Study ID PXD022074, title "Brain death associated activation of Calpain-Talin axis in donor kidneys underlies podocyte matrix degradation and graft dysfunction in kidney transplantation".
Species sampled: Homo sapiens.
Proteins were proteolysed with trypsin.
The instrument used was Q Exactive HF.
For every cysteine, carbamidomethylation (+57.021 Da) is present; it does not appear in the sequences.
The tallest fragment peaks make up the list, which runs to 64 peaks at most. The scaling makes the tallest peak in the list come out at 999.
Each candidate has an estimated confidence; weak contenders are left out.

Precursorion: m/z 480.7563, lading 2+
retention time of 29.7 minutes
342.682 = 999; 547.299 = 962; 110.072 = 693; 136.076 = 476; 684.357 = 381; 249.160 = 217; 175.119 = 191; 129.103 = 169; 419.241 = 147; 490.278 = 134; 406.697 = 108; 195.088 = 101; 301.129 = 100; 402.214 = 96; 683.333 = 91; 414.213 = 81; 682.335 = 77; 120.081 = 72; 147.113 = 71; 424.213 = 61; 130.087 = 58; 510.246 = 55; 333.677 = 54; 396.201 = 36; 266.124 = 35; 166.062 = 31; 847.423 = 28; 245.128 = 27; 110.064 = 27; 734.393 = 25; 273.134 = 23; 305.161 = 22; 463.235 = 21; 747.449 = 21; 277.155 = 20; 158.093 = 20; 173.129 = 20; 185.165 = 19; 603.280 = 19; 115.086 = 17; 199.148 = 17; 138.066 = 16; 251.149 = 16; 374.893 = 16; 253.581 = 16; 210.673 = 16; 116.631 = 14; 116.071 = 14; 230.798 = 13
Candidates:
  LYHGAPFR (confident)
Modifications: none
Share of listed intensity explained: 83%
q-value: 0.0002
Source protein: Guanidino acid hydrolase, mitochondrial (AGMAT, Q9BSE5)
Protein positions: 199-206
Protein's organism: Homo sapiens
Stretches of unproven order: P6-F7
Annotated peaks: y1 = 175.119, y3 = 419.241, y4 = 490.278, y5 = 547.299, y6 = 684.357, y6²⁺ = 342.682, y7 = 847.423, y7²⁺ = 424.213, b2 = 277.155, b3 = 414.213, y1-NH3 = 158.093, y2-NH3 = 305.161, y3-NH3 = 402.214, b3-H2O = 396.201, a2 = 249.160, int. HG = 195.088, int. PF = 245.128, int. HGA = 266.124, int. YH-CO = 273.134, int. YH = 301.129, H immonium = 110.072, F immonium = 120.081, Y immonium = 136.076